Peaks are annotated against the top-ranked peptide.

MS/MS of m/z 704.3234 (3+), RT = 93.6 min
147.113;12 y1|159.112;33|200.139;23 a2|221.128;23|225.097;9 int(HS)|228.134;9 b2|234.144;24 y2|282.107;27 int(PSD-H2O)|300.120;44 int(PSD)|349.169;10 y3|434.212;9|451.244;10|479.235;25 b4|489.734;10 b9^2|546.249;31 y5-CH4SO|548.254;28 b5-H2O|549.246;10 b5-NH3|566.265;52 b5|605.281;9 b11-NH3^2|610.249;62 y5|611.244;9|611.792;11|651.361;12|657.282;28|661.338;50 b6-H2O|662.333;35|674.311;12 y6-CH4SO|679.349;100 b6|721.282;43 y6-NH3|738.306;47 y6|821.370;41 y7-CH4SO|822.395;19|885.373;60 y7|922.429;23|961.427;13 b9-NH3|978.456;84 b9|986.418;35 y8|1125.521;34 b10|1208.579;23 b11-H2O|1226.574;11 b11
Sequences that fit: {"NLNHSLPSDFTFQNM[Oxidation]N[Deamidated]SK": "fairly high", "NLNHSLPSDFTFQN[Deamidated]M[Oxidation]NSK": "very low"}
The fragments leave the site open.
Modified residues: oxidation on M15 and deamidation on N16 | Formula: C90H135N25O32S | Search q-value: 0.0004 | Protein match: Serine/threonine-protein kinase 38 (STK38, Q15208) | Residues: 248-265 | Neutral mass: 2109.948 Da | Order not shown by the fragments: N1-L2, N3-H4, P7-D9, N14-M15

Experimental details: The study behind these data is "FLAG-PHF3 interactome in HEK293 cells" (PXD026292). Species: Homo sapiens. The sample: strain: HEK293T; material: cells (anti-FLAG immunoprecipitate); time: 48 h after transfection; extract: glycine eluate, trypsin digest. The digestion used trypsin. Mass spectrometer: Q Exactive. Fragmentation method: HCD.